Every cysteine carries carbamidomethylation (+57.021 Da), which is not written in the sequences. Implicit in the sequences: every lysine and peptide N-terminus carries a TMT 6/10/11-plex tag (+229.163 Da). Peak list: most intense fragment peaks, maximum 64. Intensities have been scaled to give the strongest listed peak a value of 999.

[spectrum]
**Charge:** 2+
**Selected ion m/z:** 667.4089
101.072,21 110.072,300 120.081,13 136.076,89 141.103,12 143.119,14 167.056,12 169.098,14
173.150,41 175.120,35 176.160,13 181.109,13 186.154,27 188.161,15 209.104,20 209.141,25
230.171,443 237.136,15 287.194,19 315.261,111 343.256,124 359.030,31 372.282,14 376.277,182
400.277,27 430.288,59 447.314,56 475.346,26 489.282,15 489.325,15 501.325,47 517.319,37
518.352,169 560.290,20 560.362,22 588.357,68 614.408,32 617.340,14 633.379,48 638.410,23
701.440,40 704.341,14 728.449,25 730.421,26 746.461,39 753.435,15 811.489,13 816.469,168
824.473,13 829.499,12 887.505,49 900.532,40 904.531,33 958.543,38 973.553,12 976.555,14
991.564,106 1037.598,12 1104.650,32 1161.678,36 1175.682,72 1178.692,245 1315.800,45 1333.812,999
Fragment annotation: y1 (376.28), y2 (447.31), y3 (518.35), y4 (633.38), y5 (746.46), y7 (904.53), y8 (991.56), b1 (343.26), b2 (430.29), b3 (517.32), b4 (588.36), b5 (701.44), b6 (816.47), b7 (887.51), b8 (958.54), y3-NH3 (501.33), y5-H2O (728.45), y8-H2O (973.55), a1 (315.26), a3 (489.33), a4 (560.36), precursor (1333.81), intact tag (230.17)
Ranked matches: {"ISSALDAAK": 0.99}
Monoisotopic mass: 1332.8019 Da; Precursor mass error: +1.0 ppm; Matched intensity: 66%; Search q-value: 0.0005; Protein: Acetylglutamate kinase (argB, Q0KF61); Protein positions: 263-271; Taxon: Cupriavidus necator; Neutral mass: 1332.803 Da; Residues whose order the peaks leave open: none

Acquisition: This one is from Cupriavidus necator H16. The sample: strain: H16; material: cells. Proteolytic enzyme: trypsin. The spectra were recorded on Q Exactive. Processing: isotope clusters collapsed and converted to charge 1; other peaks left as measured.